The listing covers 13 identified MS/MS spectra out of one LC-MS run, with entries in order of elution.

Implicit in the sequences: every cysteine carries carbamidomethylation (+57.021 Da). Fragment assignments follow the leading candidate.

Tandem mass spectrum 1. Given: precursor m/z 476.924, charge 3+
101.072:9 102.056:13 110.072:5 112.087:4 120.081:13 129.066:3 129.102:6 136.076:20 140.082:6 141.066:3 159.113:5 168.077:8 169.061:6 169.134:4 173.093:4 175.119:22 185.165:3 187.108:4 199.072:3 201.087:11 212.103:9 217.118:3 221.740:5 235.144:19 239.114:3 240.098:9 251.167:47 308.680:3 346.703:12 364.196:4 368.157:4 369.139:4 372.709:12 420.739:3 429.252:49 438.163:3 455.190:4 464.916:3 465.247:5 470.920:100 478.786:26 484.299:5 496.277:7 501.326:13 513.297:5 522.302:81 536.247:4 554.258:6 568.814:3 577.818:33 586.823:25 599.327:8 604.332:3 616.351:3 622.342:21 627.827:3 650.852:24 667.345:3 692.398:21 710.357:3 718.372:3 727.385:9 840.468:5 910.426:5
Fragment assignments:
| m/z | ion |
|---|---|
| 101.072 | a1 |
| 102.056 | imm. E |
| 112.087 | imm. R-NH3 |
| 129.066 | int GA |
| 159.113 | int SV-CO |
| 168.077 | b2-H2O |
| 169.061 | b2-NH3 |
| 173.093 | int AE-CO |
| 175.119 | y1 |
| 187.108 | int SV |
| 201.087 | int AE |
| 239.114 | b3-H2O |
| 240.098 | b3-NH3 |
| 251.167 | y4(2+) |
| 308.680 | y5(2+) |
| 364.196 | y6-NH3(2+) |
| 368.157 | b4-H2O |
| 369.139 | b4-NH3 |
| 372.709 | y6(2+) |
| 420.739 | y7-NH3(2+) |
| 429.252 | y7(2+) |
| 455.190 | b5-H2O |
| 470.920 | parent-H2O(3+) |
| 478.786 | y8(2+) |
| 484.299 | y4-NH3 |
| 501.326 | y4 |
| 513.297 | y9-H2O(2+) |
| 522.302 | y9(2+) |
| 554.258 | b6-H2O |
| 577.818 | y10-H2O(2+) |
| 586.823 | y10(2+) |
| 599.327 | y5-NH3 |
| 616.351 | y5 |
| 622.342 | y11(2+) |
| 627.827 | b12(2+) |
| 650.852 | y12(2+) |
| 667.345 | b7-H2O |
| 727.385 | y6-NH3 |
| 840.468 | y7-NH3 |
| 910.426 | b9-H2O |
Shortlist:
1. QGAESVLQN(deam)GLRR - 99%

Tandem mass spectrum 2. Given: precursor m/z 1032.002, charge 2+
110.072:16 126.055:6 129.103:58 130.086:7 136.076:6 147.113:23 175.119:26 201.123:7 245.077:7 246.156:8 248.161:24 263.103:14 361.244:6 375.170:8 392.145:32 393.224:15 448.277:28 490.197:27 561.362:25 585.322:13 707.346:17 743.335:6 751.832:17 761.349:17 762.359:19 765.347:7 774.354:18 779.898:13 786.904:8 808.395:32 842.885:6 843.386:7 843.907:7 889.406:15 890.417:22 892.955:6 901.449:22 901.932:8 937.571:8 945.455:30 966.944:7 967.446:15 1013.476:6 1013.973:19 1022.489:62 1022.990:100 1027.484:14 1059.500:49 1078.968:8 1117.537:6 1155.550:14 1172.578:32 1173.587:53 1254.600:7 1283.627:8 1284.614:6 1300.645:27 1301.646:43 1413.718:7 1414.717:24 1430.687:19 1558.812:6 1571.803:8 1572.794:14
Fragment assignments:
| m/z | ion |
|---|---|
| 110.072 | imm. H |
| 129.103 | y1-H2O |
| 130.086 | y1-NH3 |
| 147.113 | y1 |
| 201.123 | int IS |
| 245.077 | int DE |
| 248.161 | y2 |
| 263.103 | b2 |
| 361.244 | y3 |
| 392.145 | b3 |
| 448.277 | y4 |
| 561.362 | y5 |
| 707.346 | y12-NH3(2+) |
| 751.832 | b12(2+) |
| 762.359 | b6 |
| 779.898 | y13(2+) |
| 842.885 | b14-H2O(2+) |
| 843.386 | b14-NH3(2+) |
| 890.417 | b7 |
| 1022.990 | parent-H2O(2+) |
| 1027.484 | b8 |
| 1155.550 | b9 |
| 1173.587 | y10 |
| 1283.627 | y11-H2O |
| 1284.614 | y11-NH3 |
| 1301.646 | y11 |
| 1430.687 | y12 |
| 1558.812 | y13 |
Shortlist:
1. FDELKEQHQTMDISLTK - 90%

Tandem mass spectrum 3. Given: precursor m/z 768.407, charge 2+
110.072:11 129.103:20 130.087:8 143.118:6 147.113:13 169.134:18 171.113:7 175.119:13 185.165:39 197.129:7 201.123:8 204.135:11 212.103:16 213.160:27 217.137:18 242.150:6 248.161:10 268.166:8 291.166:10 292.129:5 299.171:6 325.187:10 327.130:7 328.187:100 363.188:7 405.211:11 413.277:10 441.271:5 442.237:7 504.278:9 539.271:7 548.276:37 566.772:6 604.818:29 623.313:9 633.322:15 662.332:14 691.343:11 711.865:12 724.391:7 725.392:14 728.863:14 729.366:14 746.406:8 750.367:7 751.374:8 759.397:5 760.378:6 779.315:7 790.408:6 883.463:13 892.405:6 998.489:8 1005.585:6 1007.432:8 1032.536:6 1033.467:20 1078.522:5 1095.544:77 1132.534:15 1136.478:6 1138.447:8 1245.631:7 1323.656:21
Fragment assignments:
| m/z | ion |
|---|---|
| 110.072 | imm. H |
| 129.103 | y1-H2O |
| 130.087 | y1-NH3 |
| 147.113 | y1 |
| 185.165 | a2 |
| 204.135 | y2 |
| 213.160 | b2 |
| 291.166 | y3 |
| 328.187 | b3 |
| 405.211 | y4 |
| 413.277 | a4 |
| 441.271 | b4 |
| 442.237 | y8(2+) |
| 504.278 | y5 |
| 539.271 | y10-H2O(2+) |
| 548.276 | y10(2+) |
| 604.818 | y11(2+) |
| 633.322 | y6 |
| 662.332 | y12(2+) |
| 691.343 | int PDHIEV |
| 711.865 | y13(2+) |
| 746.406 | y7 |
| 759.397 | parent-H2O(2+) |
| 790.408 | b7 |
| 883.463 | y8 |
| 998.489 | y9 |
| 1032.536 | b9 |
| 1078.522 | y10-NH3 |
| 1095.544 | y10 |
| 1323.656 | y12 |
Shortlist:
1. IVDLPDHIEVNSGK - 99%

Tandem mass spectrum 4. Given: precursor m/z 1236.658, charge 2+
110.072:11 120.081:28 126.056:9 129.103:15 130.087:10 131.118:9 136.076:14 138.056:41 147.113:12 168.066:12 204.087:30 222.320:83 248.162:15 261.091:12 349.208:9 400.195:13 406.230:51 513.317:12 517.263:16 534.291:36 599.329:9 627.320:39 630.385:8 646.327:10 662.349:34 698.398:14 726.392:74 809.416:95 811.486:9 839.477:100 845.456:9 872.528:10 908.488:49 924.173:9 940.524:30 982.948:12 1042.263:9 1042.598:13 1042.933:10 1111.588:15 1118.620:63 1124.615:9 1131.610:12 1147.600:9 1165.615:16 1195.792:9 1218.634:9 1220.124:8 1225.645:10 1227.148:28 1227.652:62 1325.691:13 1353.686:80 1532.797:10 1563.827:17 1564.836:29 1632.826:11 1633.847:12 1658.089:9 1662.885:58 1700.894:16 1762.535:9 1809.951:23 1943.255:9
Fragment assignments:
| m/z | ion |
|---|---|
| 120.081 | imm. F |
| 129.103 | y1-H2O |
| 130.087 | y1-NH3 |
| 147.113 | y1 |
| 248.162 | y2 |
| 349.208 | y3 |
| 400.195 | b3 |
| 406.230 | y4 |
| 517.263 | y5-NH3 |
| 534.291 | y5 |
| 599.329 | a5 |
| 627.320 | b5 |
| 662.349 | y6 |
| 698.398 | a6 |
| 726.392 | b6 |
| 809.416 | y7 |
| 839.477 | b7 |
| 908.488 | y8 |
| 940.524 | b8 |
| 1111.588 | b10 |
| 1118.620 | y10 |
| 1225.645 | b11 |
| 1227.148 | parent-H2O(2+) |
| 1227.652 | parent-NH3(2+) |
| 1325.691 | a12 |
| 1353.686 | b12 |
| 1563.827 | b14 |
| 1564.836 | b14 13C |
| 1632.826 | y15 |
| 1662.885 | b15 |
| 1809.951 | b16 |
Shortlist:
1. RNENLVITGNNQPIVFQQGTTK via the M+1 peak - 90%

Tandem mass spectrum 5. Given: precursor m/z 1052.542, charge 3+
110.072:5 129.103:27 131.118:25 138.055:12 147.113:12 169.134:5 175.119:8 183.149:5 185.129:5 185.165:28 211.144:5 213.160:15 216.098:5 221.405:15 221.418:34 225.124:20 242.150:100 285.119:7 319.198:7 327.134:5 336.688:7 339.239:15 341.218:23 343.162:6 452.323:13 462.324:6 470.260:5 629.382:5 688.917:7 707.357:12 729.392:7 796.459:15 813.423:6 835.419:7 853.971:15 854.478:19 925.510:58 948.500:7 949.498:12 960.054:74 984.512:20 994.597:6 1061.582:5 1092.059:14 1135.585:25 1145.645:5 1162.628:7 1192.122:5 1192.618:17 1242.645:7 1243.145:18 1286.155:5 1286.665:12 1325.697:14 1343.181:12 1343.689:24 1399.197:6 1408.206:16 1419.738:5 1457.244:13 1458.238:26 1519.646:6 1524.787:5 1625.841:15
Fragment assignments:
| m/z | ion |
|---|---|
| 110.072 | imm. H |
| 129.103 | y1-H2O |
| 147.113 | y1 |
| 225.124 | b2-NH3 |
| 242.150 | b2 |
| 319.198 | y3 |
| 341.218 | b3 |
| 343.162 | int VEN |
| 470.260 | b4 |
| 707.357 | y6 |
| 813.423 | y14(2+) |
| 835.419 | y7 |
| 948.500 | y8 |
| 949.498 | y8 13C |
| 984.512 | y18(2+) |
| 1061.582 | y9 |
| 1092.059 | y20(2+) |
| 1135.585 | y21(2+) |
| 1162.628 | y10 |
| 1192.122 | y22(2+) |
| 1192.618 | y22(2+) 13C |
| 1242.645 | y23(2+) |
| 1243.145 | y23(2+) 13C |
| 1286.155 | y24(2+) |
| 1286.665 | y24(2+) 13C |
| 1325.697 | y11 |
| 1343.181 | y25(2+) |
| 1343.689 | y25(2+) 13C |
| 1399.197 | y26-NH3(2+) |
| 1457.244 | y27(2+) |
| 1524.787 | y13 |
| 1625.841 | y14 |
Shortlist:
1. LQVENSTLSSQSAALTAQYTLLQNHHTAK via the M+1 peak - 90%

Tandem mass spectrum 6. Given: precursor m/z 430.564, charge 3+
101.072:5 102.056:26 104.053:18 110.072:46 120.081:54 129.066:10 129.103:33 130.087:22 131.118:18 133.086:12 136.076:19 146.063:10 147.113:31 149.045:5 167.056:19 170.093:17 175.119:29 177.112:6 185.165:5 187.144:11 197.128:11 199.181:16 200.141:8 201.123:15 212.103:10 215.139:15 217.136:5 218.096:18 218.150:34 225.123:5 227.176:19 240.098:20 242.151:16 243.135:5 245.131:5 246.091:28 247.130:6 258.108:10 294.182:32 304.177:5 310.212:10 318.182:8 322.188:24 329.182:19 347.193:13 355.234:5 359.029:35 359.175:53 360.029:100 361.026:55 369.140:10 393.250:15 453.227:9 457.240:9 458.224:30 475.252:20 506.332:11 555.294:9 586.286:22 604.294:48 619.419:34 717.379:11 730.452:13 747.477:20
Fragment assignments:
| m/z | ion |
|---|---|
| 101.072 | imm. Q |
| 102.056 | imm. E |
| 104.053 | imm. M |
| 129.103 | y1-H2O |
| 130.087 | y1-NH3 |
| 147.113 | y1 |
| 200.141 | y2-H2O |
| 201.123 | y2-NH3 |
| 218.096 | a2 |
| 218.150 | y2 |
| 246.091 | b2 |
| 329.182 | y3-H2O |
| 347.193 | y3 |
| 359.175 | b3 |
| 457.240 | y4-H2O |
| 458.224 | y4-NH3 |
| 475.252 | y4 |
| 555.294 | b5-H2O |
| 586.286 | y5-H2O |
| 604.294 | y5 |
| 717.379 | y6 |
Shortlist:
1. NMLLTLEQEAK - 99%

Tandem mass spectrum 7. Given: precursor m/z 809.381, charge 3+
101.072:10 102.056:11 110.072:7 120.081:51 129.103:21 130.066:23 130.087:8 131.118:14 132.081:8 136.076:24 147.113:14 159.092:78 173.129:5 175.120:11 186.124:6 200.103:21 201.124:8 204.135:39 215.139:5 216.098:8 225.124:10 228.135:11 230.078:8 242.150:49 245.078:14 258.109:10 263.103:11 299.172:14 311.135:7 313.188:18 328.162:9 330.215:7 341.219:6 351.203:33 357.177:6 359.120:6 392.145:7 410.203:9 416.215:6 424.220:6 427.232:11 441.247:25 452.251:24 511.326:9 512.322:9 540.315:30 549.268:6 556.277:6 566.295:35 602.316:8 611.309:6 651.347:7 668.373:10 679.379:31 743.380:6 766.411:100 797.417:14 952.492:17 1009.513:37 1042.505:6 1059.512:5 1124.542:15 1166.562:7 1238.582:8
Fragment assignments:
| m/z | ion |
|---|---|
| 101.072 | imm. Q |
| 102.056 | imm. E |
| 120.081 | imm. F |
| 129.103 | y1-H2O |
| 130.087 | y1-NH3 |
| 147.113 | y1 |
| 159.092 | imm. W |
| 173.129 | int SL-CO |
| 186.124 | y2-H2O |
| 200.103 | int QA |
| 201.124 | int SL |
| 204.135 | y2 |
| 216.098 | int NT |
| 225.124 | b2-NH3 |
| 228.135 | int QV |
| 230.078 | int ND |
| 242.150 | b2 |
| 245.078 | int DE |
| 258.109 | int QE |
| 263.103 | int FD |
| 299.172 | int AQV |
| 313.188 | b3 |
| 328.162 | int QAQ |
| 351.203 | y3 |
| 357.177 | int VQE |
| 359.120 | int DEN |
| 392.145 | int EFD |
| 416.215 | int SLNT |
| 424.220 | b4-NH3 |
| 427.232 | int QAQV |
| 441.247 | b4 |
| 452.251 | y4 |
| 512.322 | a5 |
| 540.315 | b5 |
| 549.268 | y5-NH3 |
| 566.295 | y5 |
| 651.347 | b6-NH3 |
| 668.373 | b6 |
| 679.379 | y6 |
| 766.411 | y7 |
| 797.417 | b7 |
| 952.492 | y8 |
| 1009.513 | y9 |
| 1059.512 | b9 |
| 1124.542 | y10 |
| 1238.582 | y11 |
Shortlist:
1. LQAQVQEFDENDGWSLNTFGK - 99%

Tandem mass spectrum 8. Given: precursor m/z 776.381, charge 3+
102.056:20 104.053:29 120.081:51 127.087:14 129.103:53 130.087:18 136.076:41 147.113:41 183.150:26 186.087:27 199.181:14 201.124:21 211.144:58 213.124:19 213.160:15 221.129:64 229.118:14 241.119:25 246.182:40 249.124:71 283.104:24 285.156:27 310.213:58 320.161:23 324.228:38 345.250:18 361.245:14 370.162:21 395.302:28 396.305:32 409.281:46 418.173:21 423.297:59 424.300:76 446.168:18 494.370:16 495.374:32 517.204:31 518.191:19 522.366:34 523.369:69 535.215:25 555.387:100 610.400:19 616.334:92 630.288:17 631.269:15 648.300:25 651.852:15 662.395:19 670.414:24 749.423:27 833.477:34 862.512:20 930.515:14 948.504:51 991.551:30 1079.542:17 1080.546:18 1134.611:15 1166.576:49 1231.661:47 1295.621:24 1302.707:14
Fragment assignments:
| m/z | ion |
|---|---|
| 102.056 | a1 |
| 104.053 | imm. M |
| 129.103 | y1-H2O |
| 130.087 | y1-NH3 |
| 136.076 | imm. Y |
| 147.113 | y1 |
| 246.182 | y2 |
| 283.104 | b3-H2O |
| 285.156 | int VAN |
| 310.213 | int PLV |
| 345.250 | y3 |
| 409.281 | int PLVV |
| 446.168 | b4-H2O |
| 517.204 | b5-H2O |
| 518.191 | b5-NH3 |
| 535.215 | b5 |
| 555.387 | y5 |
| 630.288 | b6-H2O |
| 631.269 | b6-NH3 |
| 648.300 | b6 |
| 670.414 | y6 |
| 833.477 | y7 |
| 948.504 | y8 |
| 1079.542 | y9 |
| 1080.546 | y9 13C |
| 1166.576 | y10 |
| 1295.621 | y11 |
Shortlist:
1. EGNYAIVANVESMDYDPLVVK via the M+1 peak - 90%

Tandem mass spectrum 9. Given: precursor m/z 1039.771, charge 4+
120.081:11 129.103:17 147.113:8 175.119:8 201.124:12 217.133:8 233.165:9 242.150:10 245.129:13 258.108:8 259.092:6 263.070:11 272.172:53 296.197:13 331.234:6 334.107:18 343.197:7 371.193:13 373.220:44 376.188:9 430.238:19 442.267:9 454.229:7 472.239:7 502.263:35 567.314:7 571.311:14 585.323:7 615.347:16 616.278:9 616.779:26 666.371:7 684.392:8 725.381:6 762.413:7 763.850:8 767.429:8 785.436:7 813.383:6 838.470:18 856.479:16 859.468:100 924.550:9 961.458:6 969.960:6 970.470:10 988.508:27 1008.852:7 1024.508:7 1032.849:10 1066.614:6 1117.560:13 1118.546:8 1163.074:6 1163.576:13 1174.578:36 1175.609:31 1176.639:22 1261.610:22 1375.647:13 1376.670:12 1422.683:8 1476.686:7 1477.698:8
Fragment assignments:
| m/z | ion |
|---|---|
| 120.081 | imm. F |
| 175.119 | y1 |
| 201.124 | b2 |
| 217.133 | int PF-CO |
| 242.150 | int IQ |
| 245.129 | int PF |
| 258.108 | int QE |
| 259.092 | int EE |
| 272.172 | y2 |
| 296.197 | b3-H2O |
| 343.197 | int TIQ |
| 371.193 | int IQE |
| 373.220 | y3 |
| 430.238 | y7(2+) |
| 442.267 | b4 |
| 472.239 | int TIQE |
| 502.263 | y4 |
| 571.311 | b5 |
| 615.347 | y5 |
| 684.392 | b6 |
| 762.413 | y6 |
| 767.429 | b7-H2O |
| 785.436 | b7 |
| 838.470 | b8-H2O |
| 856.479 | b8 |
| 859.468 | y7 |
| 988.508 | y8 |
| 1066.614 | b10 |
| 1117.560 | y9 |
| 1174.578 | y10 |
| 1261.610 | y11 |
| 1375.647 | y12 |
| 1476.686 | y13 |
| 1477.698 | y13 13C |
Shortlist:
1. VTIQELTAPLLTTAQAKPGETQEEETNSGEEPFIETPR via the M+1 peak - 90%

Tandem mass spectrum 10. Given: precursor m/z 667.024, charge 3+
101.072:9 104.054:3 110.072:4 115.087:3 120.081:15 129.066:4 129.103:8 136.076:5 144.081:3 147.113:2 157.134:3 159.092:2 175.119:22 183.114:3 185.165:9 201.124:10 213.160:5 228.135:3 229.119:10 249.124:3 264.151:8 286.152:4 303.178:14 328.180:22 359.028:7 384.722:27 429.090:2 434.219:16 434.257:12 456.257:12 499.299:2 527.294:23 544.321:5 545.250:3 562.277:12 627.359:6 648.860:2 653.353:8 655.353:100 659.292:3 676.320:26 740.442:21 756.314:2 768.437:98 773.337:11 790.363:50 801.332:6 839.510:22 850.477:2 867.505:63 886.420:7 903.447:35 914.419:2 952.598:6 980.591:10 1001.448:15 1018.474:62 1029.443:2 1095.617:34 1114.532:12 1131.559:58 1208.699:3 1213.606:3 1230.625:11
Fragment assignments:
| m/z | ion |
|---|---|
| 101.072 | imm. Q |
| 104.054 | imm. M |
| 175.119 | y1 |
| 185.165 | int LV-CO |
| 201.124 | int ID-CO |
| 213.160 | int LV |
| 228.135 | int LN |
| 229.119 | int ID |
| 264.151 | b5(2+) |
| 286.152 | y2-NH3 |
| 303.178 | y2 |
| 328.180 | b6(2+) |
| 384.722 | b7(2+) |
| 434.219 | y3 |
| 434.257 | b8(2+) |
| 456.257 | b4 |
| 499.299 | a5 |
| 527.294 | b5 |
| 545.250 | y4-NH3 |
| 562.277 | y4 |
| 627.359 | a6 |
| 655.353 | b6 |
| 659.292 | y5-NH3 |
| 676.320 | y5 |
| 740.442 | a7 |
| 768.437 | b7 |
| 773.337 | y6-NH3 |
| 790.363 | y6 |
| 839.510 | a8 |
| 850.477 | b8-NH3 |
| 867.505 | b8 |
| 886.420 | y7-NH3 |
| 903.447 | y7 |
| 952.598 | a9 |
| 980.591 | b9 |
| 1001.448 | y8-NH3 |
| 1018.474 | y8 |
| 1095.617 | b10 |
| 1114.532 | y9-NH3 |
| 1131.559 | y9 |
| 1208.699 | b11 |
| 1213.606 | y10-NH3 |
| 1230.625 | y10 |
Shortlist:
1. RGELAQLVIDLNNQMQR via the M+1 peak - 90%

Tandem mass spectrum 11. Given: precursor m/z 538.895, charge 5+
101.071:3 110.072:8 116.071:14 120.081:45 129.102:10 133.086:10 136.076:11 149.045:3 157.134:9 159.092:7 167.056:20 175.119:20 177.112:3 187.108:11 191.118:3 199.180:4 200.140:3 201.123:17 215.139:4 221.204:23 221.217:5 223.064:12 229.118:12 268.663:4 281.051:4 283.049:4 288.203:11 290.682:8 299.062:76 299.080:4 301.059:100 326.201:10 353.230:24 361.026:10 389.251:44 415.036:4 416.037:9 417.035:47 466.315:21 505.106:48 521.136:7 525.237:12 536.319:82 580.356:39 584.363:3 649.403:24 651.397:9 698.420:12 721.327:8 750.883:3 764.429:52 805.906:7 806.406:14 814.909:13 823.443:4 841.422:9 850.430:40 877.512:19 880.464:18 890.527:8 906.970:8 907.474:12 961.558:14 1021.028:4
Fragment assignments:
| m/z | ion |
|---|---|
| 101.071 | imm. Q |
| 110.072 | imm. H |
| 120.081 | imm. F |
| 175.119 | y1 |
| 201.123 | int LD-CO |
| 215.139 | int TI |
| 229.118 | int LD |
| 268.663 | y4(2+) |
| 288.203 | y2 |
| 290.682 | b5(2+) |
| 326.201 | b6(2+) |
| 353.230 | b3 |
| 389.251 | y3 |
| 466.315 | b4 |
| 536.319 | y4 |
| 580.356 | b5 |
| 649.403 | y5 |
| 651.397 | b6 |
| 750.883 | b15(2+) |
| 764.429 | y6 |
| 805.906 | b16-H2O(2+) |
| 806.406 | b16-H2O(2+) 13C |
| 814.909 | b16(2+) |
| 823.443 | b8 |
| 841.422 | b17-H2O(2+) |
| 850.430 | b17(2+) |
| 877.512 | y7 |
| 880.464 | b9 |
| 906.970 | b18(2+) |
| 907.474 | b18(2+) 13C |
| 1021.028 | b20(2+) |
Shortlist:
1. RPVINAGDGVGEHPTQALLDIFTIR via the M+1 peak - 90%

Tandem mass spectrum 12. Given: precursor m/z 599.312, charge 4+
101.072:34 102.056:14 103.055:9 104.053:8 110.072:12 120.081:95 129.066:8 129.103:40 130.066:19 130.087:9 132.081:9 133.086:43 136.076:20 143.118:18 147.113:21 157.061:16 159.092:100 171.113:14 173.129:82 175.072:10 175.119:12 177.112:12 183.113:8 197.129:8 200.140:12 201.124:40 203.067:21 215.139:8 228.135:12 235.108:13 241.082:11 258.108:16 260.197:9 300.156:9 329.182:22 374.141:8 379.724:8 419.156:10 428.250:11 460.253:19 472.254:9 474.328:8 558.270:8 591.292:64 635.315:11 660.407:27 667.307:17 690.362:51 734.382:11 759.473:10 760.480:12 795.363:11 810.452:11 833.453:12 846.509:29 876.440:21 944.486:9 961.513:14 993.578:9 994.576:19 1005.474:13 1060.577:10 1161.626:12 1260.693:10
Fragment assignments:
| m/z | ion |
|---|---|
| 101.072 | imm. Q |
| 102.056 | imm. E |
| 104.053 | imm. M |
| 110.072 | imm. H |
| 129.103 | y1-H2O |
| 130.087 | y1-NH3 |
| 143.118 | int AV-CO |
| 147.113 | y1 |
| 159.092 | imm. W |
| 171.113 | int AV |
| 173.129 | a2 |
| 183.113 | b2-H2O |
| 197.129 | int VP |
| 200.140 | y2-H2O |
| 201.124 | b2 |
| 215.139 | int IT |
| 228.135 | int VQ |
| 258.108 | int QE |
| 329.182 | b3 |
| 428.250 | b4 |
| 460.253 | y4 |
| 558.270 | y9-H2O(2+) |
| 591.292 | y5 |
| 635.315 | int PHITDA |
| 690.362 | y6 |
| 876.440 | y7 |
| 1005.474 | y8 |
| 1161.626 | b11 |
| 1260.693 | b12 |
Shortlist:
1. TVQVVPHITDAVQEWVMNQAK via the M+1 peak - 90%

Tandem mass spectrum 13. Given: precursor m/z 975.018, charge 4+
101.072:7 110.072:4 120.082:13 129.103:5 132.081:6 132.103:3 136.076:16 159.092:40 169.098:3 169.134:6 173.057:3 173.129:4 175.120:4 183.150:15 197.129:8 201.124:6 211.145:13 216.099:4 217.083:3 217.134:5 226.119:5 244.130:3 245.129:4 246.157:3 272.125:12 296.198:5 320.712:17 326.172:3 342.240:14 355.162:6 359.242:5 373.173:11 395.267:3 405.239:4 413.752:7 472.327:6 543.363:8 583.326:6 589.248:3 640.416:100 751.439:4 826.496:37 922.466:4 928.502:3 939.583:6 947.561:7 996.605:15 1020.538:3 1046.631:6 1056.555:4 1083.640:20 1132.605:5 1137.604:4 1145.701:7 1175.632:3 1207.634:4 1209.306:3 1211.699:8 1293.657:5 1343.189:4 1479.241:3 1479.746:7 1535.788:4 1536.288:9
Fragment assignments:
| m/z | ion |
|---|---|
| 101.072 | imm. Q |
| 110.072 | imm. H |
| 159.092 | imm. W |
| 169.098 | int PA |
| 173.057 | b2 |
| 173.129 | int VT-CO |
| 175.120 | y1 |
| 201.124 | int VT |
| 216.099 | int QS |
| 217.083 | int TD |
| 244.130 | a3 |
| 246.157 | y2 |
| 272.125 | b3 |
| 320.712 | y6(2+) |
| 355.162 | b4-H2O |
| 359.242 | y3 |
| 373.173 | b4 |
| 395.267 | int PALL |
| 405.239 | y7-NH3(2+) |
| 413.752 | y7(2+) |
| 472.327 | y4 |
| 543.363 | y5 |
| 589.248 | b6 |
| 640.416 | y6 |
| 826.496 | y7 |
| 939.583 | y8 |
| 996.605 | y9 |
| 1083.640 | y10 |
| 1211.699 | y11 |
| 1293.657 | b24(2+) |
| 1343.189 | b25(2+) |
| 1479.241 | b28(2+) |
| 1479.746 | b28(2+) 13C |
| 1535.788 | b29(2+) |
| 1536.288 | b29(2+) 13C |
Shortlist:
1. GDVTDTEQLAQEMLIISHHPSLVAVQSGLWPALLAR via the M+1 peak - 90%

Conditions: Species: Homo sapiens. The sample: material: kidney tissue; method: LC-MS/MS, Q Exactive HF. Protein digestion was performed with trypsin. Fragmentation was done with HCD.